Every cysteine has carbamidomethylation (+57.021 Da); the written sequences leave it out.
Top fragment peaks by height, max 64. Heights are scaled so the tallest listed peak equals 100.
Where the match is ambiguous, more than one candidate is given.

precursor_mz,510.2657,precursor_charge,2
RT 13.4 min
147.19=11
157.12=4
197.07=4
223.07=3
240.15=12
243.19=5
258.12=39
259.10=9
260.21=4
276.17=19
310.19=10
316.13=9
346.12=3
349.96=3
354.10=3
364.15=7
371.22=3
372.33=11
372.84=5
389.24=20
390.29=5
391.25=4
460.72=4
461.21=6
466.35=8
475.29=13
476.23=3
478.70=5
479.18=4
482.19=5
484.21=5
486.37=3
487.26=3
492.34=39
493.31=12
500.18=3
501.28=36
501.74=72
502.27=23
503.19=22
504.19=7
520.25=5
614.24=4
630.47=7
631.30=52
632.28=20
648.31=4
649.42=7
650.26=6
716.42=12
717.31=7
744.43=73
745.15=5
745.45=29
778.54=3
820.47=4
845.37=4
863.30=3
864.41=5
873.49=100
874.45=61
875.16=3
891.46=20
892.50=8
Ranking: {"RSQMQLEK": "99%"}
Elemental formula: C41H74N14O14S
Monoisotopic mass: 1018.5230 Da
Precursor mass error: -6.0 ppm
Explained intensity: 53%
Protein match: Mitochondrial-processing peptidase subunit beta (AB1Y20_022992, A0AB34JEX8)
Location: 82-89
Observed mass: 1018.517 Da
Residues whose order the peaks leave open: R1-Q3, M4-Q5
Matched peaks:
mz,ion
147.19,y1+
258.12,y2-H2O+
276.17,y2+
371.22,y3-H2O+
372.33,b3+ or y3-NH3+
389.24,y3+
390.29,y3+ 13C
475.29,a4+
501.28,prec-H2O++
614.24,b5-NH3+
631.30,b5+
632.28,b5+ 13C
648.31,y5+
716.42,a6+
744.43,b6+
873.49,b7+
874.45,b7+ 13C

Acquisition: Source species: Prymnesium parvum. Experimental condition: strain: 12B1; material: lyophilized cell pellet; extract: tryptic peptides (urea/SDS lysate). The enzyme used for digestion was trypsin. Fragmentation by CID; spectra measured on Orbitrap Fusion. Fragments were measured at unit resolution, so match them within 0.5 m/z.